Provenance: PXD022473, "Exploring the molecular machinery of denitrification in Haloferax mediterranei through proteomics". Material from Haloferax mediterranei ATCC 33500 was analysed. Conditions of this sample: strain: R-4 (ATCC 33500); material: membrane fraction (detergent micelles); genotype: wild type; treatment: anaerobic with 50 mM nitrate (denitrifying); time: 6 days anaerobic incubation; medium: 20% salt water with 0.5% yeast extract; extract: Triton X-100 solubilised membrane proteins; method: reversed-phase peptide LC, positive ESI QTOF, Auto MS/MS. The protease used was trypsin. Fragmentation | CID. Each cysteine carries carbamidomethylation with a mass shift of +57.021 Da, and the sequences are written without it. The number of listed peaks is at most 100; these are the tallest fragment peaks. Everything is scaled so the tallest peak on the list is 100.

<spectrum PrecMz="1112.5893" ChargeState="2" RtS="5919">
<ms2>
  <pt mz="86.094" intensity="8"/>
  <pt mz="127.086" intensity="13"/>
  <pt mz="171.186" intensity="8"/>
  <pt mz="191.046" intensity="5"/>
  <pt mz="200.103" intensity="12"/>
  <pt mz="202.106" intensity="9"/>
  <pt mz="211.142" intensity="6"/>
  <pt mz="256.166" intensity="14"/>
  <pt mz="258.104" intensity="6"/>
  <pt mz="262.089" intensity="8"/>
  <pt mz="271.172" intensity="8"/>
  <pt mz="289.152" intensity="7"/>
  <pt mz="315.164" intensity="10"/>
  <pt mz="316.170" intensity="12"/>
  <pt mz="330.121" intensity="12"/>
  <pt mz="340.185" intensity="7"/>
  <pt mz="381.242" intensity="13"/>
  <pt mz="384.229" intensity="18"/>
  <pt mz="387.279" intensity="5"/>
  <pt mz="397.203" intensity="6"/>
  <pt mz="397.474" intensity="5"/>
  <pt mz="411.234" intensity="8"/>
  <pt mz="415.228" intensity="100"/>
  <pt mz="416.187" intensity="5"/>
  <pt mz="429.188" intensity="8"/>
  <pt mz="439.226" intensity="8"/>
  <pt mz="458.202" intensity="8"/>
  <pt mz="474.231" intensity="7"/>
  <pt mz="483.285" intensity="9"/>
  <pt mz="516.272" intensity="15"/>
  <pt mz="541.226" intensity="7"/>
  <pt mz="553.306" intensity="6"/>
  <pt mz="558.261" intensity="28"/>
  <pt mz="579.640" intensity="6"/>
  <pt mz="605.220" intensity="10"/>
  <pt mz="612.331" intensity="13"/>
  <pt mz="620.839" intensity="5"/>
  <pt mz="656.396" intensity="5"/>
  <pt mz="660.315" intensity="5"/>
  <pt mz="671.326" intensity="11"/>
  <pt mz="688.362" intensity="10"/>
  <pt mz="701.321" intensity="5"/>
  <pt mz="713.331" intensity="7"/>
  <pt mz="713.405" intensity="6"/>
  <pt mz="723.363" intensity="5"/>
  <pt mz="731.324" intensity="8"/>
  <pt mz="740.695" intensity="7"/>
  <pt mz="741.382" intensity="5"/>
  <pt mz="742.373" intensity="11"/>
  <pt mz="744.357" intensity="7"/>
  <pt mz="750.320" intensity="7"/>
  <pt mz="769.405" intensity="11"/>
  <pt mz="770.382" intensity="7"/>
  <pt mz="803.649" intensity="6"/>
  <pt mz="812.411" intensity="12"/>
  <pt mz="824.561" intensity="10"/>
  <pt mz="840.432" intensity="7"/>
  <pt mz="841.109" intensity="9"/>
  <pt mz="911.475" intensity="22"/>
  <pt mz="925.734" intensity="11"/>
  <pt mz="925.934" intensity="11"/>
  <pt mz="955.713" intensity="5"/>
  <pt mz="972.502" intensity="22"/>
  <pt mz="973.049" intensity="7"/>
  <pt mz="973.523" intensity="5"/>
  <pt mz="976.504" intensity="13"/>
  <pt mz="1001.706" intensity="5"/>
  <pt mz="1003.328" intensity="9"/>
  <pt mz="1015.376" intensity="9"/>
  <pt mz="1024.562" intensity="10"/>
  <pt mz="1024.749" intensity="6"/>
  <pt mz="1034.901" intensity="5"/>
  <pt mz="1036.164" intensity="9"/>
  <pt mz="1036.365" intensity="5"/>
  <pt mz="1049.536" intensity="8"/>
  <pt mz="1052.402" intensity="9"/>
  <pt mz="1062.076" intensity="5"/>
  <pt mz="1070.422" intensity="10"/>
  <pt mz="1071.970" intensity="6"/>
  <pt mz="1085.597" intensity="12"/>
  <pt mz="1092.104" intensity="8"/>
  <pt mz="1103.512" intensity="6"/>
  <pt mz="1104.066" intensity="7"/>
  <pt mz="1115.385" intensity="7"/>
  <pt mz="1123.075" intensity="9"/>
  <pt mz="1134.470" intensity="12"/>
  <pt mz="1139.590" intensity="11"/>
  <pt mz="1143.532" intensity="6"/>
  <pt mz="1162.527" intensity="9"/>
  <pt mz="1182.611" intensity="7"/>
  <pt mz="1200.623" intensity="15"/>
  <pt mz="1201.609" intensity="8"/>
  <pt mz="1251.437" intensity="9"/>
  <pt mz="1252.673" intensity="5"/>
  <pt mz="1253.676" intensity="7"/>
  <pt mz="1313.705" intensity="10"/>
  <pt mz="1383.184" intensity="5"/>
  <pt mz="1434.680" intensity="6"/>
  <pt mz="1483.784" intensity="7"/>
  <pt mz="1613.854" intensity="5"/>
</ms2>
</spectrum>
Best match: ALAAGVEEAVLDIGLNTATPGNK
Reliability: 90%
PTMs: none; Calculated monoisotopic mass: 2223.1747 Da; Protein match: Large ribosomal subunit protein uL18 (rpl18, P50561); Order not shown by the fragments: A1-A3, A4-G5, G14-N16, T17-A18, P20-K23
Peaks accounted for: L/I immonium (86.094), internal AAG (200.103), b3 (256.166), b5 (384.229), y4 (415.228), b6 (483.285), y5 (516.272), b7 (612.331), y7-NH3 (671.326), y7 (688.362), b8-H2O (723.363), b8 (741.382), b9 (812.411), b10 (911.475), y10 (972.502), y20-NH3^2+ (976.504), b11 (1024.562), y11 (1085.597), prec-NH3^2+ (1104.066), b12 (1139.590), y12-H2O (1182.611), y12 (1200.623), b13 (1252.673), b13 isotope (1253.676), y13 (1313.705), y15 (1483.784)